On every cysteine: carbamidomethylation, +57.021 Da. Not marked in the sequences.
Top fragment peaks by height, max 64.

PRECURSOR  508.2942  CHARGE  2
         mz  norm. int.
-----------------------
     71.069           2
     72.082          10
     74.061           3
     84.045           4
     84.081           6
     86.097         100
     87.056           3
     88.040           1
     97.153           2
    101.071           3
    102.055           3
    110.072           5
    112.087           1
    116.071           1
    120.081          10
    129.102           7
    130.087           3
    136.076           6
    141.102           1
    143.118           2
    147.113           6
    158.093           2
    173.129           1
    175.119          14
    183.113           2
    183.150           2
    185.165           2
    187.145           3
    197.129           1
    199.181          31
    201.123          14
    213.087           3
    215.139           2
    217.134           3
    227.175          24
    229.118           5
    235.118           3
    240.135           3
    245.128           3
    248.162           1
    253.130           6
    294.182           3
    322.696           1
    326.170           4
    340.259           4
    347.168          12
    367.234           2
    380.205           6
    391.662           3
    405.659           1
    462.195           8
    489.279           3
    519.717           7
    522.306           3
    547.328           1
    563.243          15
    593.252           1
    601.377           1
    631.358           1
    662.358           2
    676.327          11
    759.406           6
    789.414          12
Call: LLLLTN[+0.9840]GDR (99%)
Modifications: deamidation on N6
Calculated mass: 1014.5710 Da
Error: +2.8 ppm
Matched intensity: 59%
Backbone bonds with an ion: 6 of 8
Species: Mus musculus
Observed mass: 1014.574 Da
Interpreted peaks: 74.061: T immonium, 86.097: L/I immonium, 88.040: D immonium, 112.087: R-NH3 immonium, 158.093: y1-NH3, 175.119: y1, 187.145: internal LT-CO, 197.129: internal LT-H2O, 199.181: a2, 215.139: internal LT, 227.175: b2, 340.259: b3, 347.168: y3, 462.195: y4, 563.243: y5, 676.327: y6, 789.414: y7

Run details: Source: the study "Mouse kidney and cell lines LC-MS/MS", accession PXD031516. Sample organism: Mus musculus. Recorded for this sample: genotype: wild type. Digestion: trypsin. Fragmentation mode: HCD.